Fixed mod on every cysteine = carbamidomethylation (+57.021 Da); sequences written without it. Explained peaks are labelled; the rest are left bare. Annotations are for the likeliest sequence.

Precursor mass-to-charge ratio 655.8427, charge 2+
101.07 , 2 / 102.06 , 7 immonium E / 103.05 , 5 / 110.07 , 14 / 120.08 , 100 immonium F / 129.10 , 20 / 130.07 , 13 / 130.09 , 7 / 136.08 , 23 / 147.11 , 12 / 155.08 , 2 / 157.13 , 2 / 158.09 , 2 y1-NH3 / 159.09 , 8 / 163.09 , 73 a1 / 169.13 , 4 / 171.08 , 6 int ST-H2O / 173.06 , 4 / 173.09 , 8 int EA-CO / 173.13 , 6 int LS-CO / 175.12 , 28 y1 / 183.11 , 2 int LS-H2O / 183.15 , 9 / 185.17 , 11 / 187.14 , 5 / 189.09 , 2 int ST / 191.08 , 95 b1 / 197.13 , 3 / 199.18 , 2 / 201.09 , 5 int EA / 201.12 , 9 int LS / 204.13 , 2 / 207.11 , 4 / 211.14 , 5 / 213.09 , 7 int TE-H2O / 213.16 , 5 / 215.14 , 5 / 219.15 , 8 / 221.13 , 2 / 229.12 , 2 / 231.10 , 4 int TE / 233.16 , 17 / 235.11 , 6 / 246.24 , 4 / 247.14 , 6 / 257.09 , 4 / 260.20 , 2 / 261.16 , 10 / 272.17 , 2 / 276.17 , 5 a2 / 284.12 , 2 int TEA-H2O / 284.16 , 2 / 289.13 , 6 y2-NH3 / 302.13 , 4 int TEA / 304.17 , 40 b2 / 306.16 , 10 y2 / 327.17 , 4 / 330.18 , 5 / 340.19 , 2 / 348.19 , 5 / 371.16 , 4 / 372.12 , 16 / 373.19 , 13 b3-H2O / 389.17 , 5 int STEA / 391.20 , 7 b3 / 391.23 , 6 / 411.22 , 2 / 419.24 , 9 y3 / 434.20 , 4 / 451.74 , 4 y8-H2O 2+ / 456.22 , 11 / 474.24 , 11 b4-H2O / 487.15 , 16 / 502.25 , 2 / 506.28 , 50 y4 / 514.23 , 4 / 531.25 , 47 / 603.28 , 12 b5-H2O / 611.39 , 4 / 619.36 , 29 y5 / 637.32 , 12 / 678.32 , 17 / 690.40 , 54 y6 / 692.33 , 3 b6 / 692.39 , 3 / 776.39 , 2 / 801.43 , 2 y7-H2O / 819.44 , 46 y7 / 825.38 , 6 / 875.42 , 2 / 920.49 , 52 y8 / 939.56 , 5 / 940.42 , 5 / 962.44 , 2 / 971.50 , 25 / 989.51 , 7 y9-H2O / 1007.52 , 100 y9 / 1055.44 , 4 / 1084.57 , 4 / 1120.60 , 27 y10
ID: (+43.01)-FLSTEAISIMR
Posterior probability: 99%
Could also be: none found
Elemental formula: C57H95N15O18S
Monoisotopic mass: 1309.6700 Da
Error: +0.6 ppm
Protein: Serine/threonine-protein kinase N2 (PKN2, Q16513)
Position in protein: 879-889
Order not fixed by the main ion series: none

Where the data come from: Derived from Homo sapiens. Sample conditions: material: bladder tissue; method: LC-MS/MS, Q Exactive HF. Enzyme used for proteolysis: trypsin. The spectra were recorded with HCD fragmentation.